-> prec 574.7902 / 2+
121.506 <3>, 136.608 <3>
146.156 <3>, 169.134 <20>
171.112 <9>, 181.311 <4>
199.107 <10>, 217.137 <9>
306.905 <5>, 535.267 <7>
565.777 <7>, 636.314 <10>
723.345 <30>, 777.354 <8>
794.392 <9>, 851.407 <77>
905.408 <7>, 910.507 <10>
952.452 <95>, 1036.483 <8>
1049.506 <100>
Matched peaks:
  169.134 a2
  171.112 int PT-CO
  199.107 int PT
  535.267 y5
  636.314 y6
  723.345 y7
  777.354 y8-NH3
  794.392 y8
  851.407 y9
  952.452 y10
  1049.506 y11
Peptide matches: {"VPTGASTSMAAR": "99%"}
Modified residues: none
Molecular formula: C46H81N15O17S
Theoretical neutral mass: 1147.5656 Da
Error: +0.3 ppm
Explained intensity: 86%
Protein: Protein DDI1 homolog 2 isoform X1 (LOC113495725, A0A7E5VQI8)
Protein positions: 103-114
Protein's organism: Trichoplusia ni
Measured neutral mass: 1147.566 Da
Stretches of unproven order: S8-R12

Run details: The study covers Spodoptera frugiperda and Trichoplusia ni. Sample conditions: strain: High Five; material: cells; extract: tryptic peptides, high pH reversed-phase prefractionated; method: MaxQuant Andromeda peak list, HCD FTMS. The digest was prepared with trypsin. Multiply charged fragments may be listed at their singly charged m/z, since the data were charge-deconvoluted.